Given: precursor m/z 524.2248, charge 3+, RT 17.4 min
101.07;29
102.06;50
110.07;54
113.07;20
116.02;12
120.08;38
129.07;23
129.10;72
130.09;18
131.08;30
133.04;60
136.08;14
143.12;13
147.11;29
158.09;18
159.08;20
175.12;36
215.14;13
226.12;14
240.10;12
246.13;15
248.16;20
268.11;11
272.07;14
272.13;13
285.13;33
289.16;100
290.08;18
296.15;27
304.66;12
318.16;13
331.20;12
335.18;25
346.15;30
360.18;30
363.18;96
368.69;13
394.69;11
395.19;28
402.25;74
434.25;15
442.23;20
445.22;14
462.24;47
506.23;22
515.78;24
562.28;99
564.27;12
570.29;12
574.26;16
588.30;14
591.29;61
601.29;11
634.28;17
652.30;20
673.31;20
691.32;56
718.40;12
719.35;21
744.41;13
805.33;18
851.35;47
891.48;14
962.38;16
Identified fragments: 147.11 y1 | 248.16 y2 | 395.19 y3 | 652.30 y5 | 159.08 b2 | 805.33 b7 | 129.10 y1-H2O | 130.09 y1-NH3 | 331.20 y3-CH4SO | 506.23 y4-NH3 | 588.30 y5-CH4SO | 634.28 y5-H2O | 131.08 a2 | 101.07 imm(Q) | 102.06 imm(E) | 110.07 imm(H) | 120.08 imm(F)
Assignment: GTFHW[Dioxidation]SGNEQM[Oxidation]TK (prob. 0.65)

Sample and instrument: The sample was prepared from Homo sapiens. Conditions of this sample: material: right atrium biopsy; clinical group: mitral valve regurgitation; fraction: 12. The peptides result from digestion with trypsin. Acquisition: HCD on Q Exactive.